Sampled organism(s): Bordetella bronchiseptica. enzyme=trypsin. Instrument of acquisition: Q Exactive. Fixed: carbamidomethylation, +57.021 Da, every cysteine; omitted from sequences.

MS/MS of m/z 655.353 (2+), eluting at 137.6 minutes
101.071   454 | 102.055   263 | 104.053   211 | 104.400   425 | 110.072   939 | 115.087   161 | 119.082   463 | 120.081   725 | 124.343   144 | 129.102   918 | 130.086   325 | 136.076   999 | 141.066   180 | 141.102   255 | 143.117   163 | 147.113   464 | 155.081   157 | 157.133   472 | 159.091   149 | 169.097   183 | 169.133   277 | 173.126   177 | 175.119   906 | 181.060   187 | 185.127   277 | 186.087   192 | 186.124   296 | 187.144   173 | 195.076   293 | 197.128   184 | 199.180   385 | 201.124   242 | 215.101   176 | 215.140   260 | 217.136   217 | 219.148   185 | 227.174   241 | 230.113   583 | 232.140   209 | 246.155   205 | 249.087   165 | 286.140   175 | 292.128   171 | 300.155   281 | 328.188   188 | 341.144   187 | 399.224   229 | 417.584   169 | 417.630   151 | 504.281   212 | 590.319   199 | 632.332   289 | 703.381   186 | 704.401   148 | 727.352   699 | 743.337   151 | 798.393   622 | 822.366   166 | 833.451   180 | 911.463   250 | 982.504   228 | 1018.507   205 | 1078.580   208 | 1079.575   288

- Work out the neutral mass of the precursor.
  From (m/z − 1.00728) × 2 we get 1308.691 Da.

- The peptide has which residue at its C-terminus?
  Arginine, i.e. R.

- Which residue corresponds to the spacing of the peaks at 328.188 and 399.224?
  With a residue mass of 71.037, alanine (A) matches the gap of 71.036.

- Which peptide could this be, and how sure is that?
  {"VDIAIAPTCPPR": "99%"}

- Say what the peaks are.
  175.119 → y(1)
215.101 → b(2)
328.188 → b(3)
399.224 → b(4)
727.352 → y(6)
798.393 → y(7)
911.463 → y(8)
982.504 → y(9)
1078.580 → y(10)-NH3

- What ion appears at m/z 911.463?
  The peak at m/z 911.463 is assigned to y(8), which represents the last 8 residues (IAPTCPPR), charge 1+.

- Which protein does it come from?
  Pyridoxal-phosphate dependent protein (L490_3518, A0ABR4RJW7), residues 140 to 151.